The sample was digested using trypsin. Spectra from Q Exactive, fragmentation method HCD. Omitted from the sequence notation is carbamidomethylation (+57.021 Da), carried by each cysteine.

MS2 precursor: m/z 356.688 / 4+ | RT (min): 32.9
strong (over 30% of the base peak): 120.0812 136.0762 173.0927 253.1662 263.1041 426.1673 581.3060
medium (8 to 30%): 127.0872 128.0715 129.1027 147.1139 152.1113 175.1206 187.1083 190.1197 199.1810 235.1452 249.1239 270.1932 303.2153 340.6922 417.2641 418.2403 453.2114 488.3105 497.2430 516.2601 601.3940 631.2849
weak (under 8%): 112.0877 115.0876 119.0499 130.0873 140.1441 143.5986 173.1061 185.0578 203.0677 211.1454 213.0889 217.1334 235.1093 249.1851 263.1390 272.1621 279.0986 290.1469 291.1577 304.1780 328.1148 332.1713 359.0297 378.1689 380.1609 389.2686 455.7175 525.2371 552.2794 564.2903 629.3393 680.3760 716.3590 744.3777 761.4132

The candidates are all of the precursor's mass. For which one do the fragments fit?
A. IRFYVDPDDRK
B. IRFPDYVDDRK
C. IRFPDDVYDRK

C, IRFPDDVYDRK. b and y ions that find a matching peak: 7 for A, 8 for B and 13 for C.

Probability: 99%
Marked peaks:
mz,ion
112.0877,imm R-NH3
120.0812,imm F
127.0872,b2-NH3^2
129.1027,y1-H2O
130.0873,y1-NH3
136.0762,imm Y
143.5986,y2-NH3^2
147.1139,y1
152.1113,y2^2
213.0889,internal-PD
235.1452,internal-VY-CO
253.1662,b2-NH3
263.1390,internal-VY
270.1932,b2
279.0986,internal-YD
291.1577,y4^2
303.2153,y2
304.1780,internal-RF
328.1148,internal-PDD
340.6922,y5^2
378.1689,internal-DVY
389.2686,a3
417.2641,b3
418.2403,y3
455.7175,y7^2
516.2601,internal-RFPD
581.3060,y4
629.3393,b5
680.3760,y5
744.3777,b6